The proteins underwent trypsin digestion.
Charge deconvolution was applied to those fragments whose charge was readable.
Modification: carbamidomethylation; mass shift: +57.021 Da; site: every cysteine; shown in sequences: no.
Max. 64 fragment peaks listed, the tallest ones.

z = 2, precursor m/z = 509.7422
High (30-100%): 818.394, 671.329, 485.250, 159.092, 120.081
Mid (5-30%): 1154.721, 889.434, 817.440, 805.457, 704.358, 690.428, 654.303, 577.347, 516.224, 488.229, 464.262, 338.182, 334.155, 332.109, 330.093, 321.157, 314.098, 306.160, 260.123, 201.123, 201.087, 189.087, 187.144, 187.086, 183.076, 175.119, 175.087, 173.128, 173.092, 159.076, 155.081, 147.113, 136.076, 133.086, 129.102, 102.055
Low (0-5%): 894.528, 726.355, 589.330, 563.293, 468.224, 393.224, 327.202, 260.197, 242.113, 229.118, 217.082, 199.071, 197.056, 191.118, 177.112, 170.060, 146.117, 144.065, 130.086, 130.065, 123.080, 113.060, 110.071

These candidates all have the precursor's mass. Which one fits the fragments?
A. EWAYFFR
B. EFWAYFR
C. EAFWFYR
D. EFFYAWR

C

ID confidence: 0.99
Fragment matches: 120.08 is imm. F, 485.25 is y3, 671.33 is y4, 159.09 is imm. W, 818.39 is y5, 338.18 is y2, 173.09 is a2, 175.12 is y1, 654.30 is y4-NH3, 201.09 is b2, 334.16 is int(FW), 306.16 is int(FW-CO), 183.08 is b2-H2O, 516.22 is b4-H2O, 102.06 is a1, 136.08 is imm. Y, 889.43 is y6, 321.16 is y2-NH3, 468.22 is y3-NH3